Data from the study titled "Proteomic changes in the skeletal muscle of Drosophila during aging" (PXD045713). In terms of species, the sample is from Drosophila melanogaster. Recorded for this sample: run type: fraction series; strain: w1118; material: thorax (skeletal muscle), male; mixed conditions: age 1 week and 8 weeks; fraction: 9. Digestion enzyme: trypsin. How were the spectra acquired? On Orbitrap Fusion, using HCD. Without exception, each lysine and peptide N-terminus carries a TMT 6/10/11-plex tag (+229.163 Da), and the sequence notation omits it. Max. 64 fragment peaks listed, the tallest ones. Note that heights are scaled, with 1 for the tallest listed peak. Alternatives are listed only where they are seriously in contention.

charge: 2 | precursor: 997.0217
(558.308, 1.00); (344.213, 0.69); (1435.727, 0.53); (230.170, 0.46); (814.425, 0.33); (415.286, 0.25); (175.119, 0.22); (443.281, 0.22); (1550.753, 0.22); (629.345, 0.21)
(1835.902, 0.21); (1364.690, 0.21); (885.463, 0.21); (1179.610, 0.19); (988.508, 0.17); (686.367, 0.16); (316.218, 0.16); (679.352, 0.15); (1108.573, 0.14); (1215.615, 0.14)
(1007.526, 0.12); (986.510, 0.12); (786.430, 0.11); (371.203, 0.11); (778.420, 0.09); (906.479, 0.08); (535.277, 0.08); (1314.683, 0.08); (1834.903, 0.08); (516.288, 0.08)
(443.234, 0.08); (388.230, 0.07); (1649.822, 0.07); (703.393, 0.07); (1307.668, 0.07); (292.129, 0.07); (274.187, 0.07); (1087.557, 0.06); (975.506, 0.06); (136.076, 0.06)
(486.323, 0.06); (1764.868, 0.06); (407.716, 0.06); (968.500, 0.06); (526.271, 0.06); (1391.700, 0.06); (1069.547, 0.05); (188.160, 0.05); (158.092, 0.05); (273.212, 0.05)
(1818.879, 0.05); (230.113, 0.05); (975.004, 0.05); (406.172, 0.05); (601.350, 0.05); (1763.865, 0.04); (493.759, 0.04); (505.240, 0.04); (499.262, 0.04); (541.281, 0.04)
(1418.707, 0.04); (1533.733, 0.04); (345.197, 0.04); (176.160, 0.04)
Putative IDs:
  NVDAGQATTQVYQNVR, probability 0.99
Molecular formula: C81[13C]4H138N25[15N]O29 | Error: +3.1 ppm | Share of listed intensity explained: 86% | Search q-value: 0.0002 | Organism: Drosophila melanogaster | Residues whose order the peaks leave open: none
Fragment ions:
mz,ion
136.076,immonium Y
158.092,y1-NH3
175.119,y1
230.113,internal TQ
230.170,intact tag
274.187,y2
292.129,internal YQ
316.218,a1
344.213,b1
371.203,y3-NH3
388.230,y3
406.172,internal YQN
415.286,a2
443.281,b2
499.262,y4-NH3
505.240,internal VYQN
516.288,y4
541.281,b3-NH3
558.308,b3
601.350,a4
629.345,b4
679.352,y5
686.367,b5
778.420,y6
786.430,a6
814.425,b6
885.463,b7
906.479,y7
968.500,b8-H2O
986.510,b8
988.508,precursor-NH3^2
1007.526,y8
1069.547,b9-H2O
1087.557,b9
1108.573,y9
1179.610,y10
1215.615,b10
1307.668,y11
1314.683,b11
1364.690,y12
1418.707,y13-NH3
1435.727,y13
1533.733,y14-NH3
1550.753,y14
1649.822,y15